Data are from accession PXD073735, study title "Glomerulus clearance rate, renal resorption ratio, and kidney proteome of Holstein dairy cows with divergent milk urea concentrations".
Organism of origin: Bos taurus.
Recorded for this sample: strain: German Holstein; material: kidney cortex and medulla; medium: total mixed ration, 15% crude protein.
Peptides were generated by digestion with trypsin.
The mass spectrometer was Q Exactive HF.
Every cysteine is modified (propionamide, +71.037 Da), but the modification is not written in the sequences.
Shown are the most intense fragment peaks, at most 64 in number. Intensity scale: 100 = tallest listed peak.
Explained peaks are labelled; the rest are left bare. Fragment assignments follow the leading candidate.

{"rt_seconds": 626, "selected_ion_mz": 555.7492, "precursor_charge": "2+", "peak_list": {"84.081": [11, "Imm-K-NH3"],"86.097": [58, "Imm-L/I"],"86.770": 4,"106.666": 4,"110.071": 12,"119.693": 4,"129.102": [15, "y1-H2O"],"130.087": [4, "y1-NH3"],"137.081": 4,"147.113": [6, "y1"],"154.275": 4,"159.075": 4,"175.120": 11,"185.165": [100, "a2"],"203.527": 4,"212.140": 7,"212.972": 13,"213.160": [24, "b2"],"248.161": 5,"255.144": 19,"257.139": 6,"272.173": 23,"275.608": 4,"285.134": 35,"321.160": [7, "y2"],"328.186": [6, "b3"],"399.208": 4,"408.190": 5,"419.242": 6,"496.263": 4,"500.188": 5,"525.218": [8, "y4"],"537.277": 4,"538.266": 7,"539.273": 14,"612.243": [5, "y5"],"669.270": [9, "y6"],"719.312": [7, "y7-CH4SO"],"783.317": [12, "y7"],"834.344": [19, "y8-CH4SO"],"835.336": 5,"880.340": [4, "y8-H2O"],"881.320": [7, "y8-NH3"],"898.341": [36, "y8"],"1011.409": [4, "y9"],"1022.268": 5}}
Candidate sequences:
1. VIDNGSGM(+15.99)CK	99%
Calculated mass: 1109.4845 Da
Mass error: -0.6 ppm
Intensity explained: 61%
Bonds covered: 8 of 9
Species: Bos taurus
Specificity: one end was not made by the enzyme